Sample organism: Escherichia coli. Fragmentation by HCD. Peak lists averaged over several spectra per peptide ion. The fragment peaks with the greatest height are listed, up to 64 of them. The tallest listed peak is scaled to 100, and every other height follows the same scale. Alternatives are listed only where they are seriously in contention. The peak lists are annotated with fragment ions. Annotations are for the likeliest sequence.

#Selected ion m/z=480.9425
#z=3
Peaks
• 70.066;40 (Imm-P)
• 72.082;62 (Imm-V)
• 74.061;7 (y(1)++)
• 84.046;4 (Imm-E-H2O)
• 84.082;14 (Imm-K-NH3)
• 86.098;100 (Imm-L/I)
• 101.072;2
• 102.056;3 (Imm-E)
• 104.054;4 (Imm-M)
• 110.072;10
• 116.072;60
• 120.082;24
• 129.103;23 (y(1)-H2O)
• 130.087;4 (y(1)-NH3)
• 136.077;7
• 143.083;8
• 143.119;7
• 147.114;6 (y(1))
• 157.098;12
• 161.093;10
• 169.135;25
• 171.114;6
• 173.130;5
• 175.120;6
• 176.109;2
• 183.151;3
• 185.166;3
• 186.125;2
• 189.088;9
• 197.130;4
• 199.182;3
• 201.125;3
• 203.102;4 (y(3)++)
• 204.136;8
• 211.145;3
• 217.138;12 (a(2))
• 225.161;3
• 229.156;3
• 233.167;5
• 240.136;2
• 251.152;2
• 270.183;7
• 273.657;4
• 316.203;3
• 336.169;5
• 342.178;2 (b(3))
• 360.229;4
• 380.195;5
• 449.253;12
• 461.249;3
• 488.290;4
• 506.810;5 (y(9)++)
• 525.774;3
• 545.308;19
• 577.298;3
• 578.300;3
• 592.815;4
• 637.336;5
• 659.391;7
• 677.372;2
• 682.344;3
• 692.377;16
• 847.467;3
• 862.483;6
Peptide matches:
1. LMPSPVKVLAEEK (90%)
Calculated monoisotopic mass: 1439.8058 Da
Matched intensity: 45%
Backbone bonds with an ion: 4 of 12